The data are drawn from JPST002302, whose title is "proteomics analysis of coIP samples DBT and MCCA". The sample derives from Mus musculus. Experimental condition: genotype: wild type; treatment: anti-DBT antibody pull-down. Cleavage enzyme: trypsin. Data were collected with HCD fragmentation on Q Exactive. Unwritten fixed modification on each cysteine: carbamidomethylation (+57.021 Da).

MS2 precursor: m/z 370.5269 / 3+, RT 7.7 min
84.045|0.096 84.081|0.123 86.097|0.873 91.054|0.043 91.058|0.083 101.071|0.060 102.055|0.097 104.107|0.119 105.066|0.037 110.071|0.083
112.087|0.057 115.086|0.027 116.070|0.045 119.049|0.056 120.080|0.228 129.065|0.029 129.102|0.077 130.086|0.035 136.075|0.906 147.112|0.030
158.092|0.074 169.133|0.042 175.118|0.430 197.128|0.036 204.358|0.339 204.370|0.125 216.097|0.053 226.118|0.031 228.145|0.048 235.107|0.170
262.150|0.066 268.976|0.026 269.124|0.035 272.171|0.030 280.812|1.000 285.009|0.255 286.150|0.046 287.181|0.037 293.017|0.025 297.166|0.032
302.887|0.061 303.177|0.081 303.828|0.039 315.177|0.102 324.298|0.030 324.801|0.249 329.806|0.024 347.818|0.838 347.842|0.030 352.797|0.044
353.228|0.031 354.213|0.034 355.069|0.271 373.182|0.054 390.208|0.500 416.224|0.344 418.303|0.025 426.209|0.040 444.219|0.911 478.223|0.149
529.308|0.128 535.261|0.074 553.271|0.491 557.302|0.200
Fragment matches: y1 +R 175.12; y2 +Q 303.18; y3 +S 390.21; y4 +Y 553.27; b2 +RA 228.15; b3 +S 315.18; b3++ 158.09; b4 +E 444.22; b5 +I 557.30; y2-NH3 286.15; y3-NH3 373.18; y4-H2O 535.26; b3-H2O 297.17; b4-H2O 426.21; a3 287.18; a4 416.22; a5 529.31; internal SQ 216.10; E-H2O immonium 84.05; L/I immonium 86.10; Q immonium 101.07; E immonium 102.06; R-NH3 immonium 112.09; Y immonium 136.08
Ranking:
- RASEIYSQR | 99%
Modified residues: none
Molecular formula: C46H76N16O16
Theoretical neutral mass: 1108.5625 Da
Precursor error: -3.3 ppm
Bond coverage: 7 of 8
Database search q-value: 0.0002
From protein: Nebulette (Nebl, B7ZCI2)